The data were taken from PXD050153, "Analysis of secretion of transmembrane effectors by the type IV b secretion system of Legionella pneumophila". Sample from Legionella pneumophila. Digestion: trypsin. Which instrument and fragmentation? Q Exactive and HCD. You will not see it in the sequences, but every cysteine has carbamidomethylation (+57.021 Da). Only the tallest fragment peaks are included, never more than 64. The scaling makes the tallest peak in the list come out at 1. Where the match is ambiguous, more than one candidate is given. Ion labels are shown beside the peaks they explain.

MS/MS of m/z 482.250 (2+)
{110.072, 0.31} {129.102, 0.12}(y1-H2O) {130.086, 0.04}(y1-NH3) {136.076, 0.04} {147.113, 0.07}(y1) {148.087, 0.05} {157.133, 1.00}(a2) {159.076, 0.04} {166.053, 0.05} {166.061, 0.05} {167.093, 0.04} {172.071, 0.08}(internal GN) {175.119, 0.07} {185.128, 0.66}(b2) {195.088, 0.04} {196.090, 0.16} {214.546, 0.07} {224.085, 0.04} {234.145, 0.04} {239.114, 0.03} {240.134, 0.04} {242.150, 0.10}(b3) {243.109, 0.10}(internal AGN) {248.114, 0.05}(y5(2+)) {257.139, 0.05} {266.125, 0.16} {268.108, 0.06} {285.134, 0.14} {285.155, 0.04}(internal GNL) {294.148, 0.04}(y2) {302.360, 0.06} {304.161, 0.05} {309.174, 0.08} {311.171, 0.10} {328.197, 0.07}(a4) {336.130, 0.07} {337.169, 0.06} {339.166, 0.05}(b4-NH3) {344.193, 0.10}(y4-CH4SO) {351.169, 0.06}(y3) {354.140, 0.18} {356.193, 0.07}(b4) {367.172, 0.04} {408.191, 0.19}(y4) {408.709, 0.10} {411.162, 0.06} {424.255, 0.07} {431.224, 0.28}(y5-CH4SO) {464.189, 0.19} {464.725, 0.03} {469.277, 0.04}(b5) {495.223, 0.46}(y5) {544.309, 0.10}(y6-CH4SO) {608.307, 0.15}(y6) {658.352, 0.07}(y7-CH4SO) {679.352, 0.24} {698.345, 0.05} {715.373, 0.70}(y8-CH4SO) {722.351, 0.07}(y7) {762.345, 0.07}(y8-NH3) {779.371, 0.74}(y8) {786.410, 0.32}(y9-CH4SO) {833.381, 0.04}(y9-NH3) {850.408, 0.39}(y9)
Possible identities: {"LAGNLSGGM(+15.99)K": "confident"}
Mods: oxidation on M9
Elemental formula: C39H70N12O14S
Monoisotopic mass: 962.4855 Da
Share of listed intensity explained: 69%
Bond coverage: 9 of 9
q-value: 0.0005
Precursor neutral mass: 962.485 Da